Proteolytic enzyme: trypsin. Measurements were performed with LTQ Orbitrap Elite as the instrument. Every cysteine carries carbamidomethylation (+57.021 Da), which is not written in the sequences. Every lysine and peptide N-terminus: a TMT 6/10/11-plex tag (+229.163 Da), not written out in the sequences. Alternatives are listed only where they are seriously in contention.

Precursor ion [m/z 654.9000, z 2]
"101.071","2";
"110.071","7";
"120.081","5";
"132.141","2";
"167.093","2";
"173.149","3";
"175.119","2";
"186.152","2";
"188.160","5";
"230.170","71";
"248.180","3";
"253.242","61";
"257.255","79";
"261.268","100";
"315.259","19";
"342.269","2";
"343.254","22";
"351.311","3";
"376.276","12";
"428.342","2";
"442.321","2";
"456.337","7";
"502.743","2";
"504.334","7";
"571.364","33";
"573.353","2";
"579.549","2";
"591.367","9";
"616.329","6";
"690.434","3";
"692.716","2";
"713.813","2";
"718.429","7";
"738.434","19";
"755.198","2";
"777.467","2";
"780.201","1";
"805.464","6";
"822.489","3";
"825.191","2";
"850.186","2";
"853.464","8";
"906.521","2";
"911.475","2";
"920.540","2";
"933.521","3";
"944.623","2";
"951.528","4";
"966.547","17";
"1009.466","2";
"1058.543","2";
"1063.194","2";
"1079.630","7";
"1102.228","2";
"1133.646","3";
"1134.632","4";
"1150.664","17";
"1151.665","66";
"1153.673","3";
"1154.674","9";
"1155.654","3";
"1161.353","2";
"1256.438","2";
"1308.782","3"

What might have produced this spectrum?
1. LLDFSQK (firm, 99%)

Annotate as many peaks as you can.
whole tag: 230.170
b3: 571.364
b1: 343.254
y4: 738.434
a1: 315.259
y6: 966.547
y1: 376.276
y3: 591.367
y5: 853.464
b2: 456.337
b4: 718.429
y2: 504.334
b5: 805.464
imm F: 120.081
b6: 933.521
a4: 690.434
imm Q: 101.071
y3-H2O: 573.353
a2: 428.342
a5: 777.467

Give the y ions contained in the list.
y1, y2, y3, y4, y5 and y6.

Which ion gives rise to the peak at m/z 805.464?
At m/z 805.464: b5, corresponding to the first 5 residues (LLDFS), charge 1+.

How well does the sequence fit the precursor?
Theoretical m/z 654.9000; mass error 0.0 ppm.

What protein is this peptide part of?
Exportin-1 (MGAL_10B000460, A0A8B6D588), residues 18 to 24.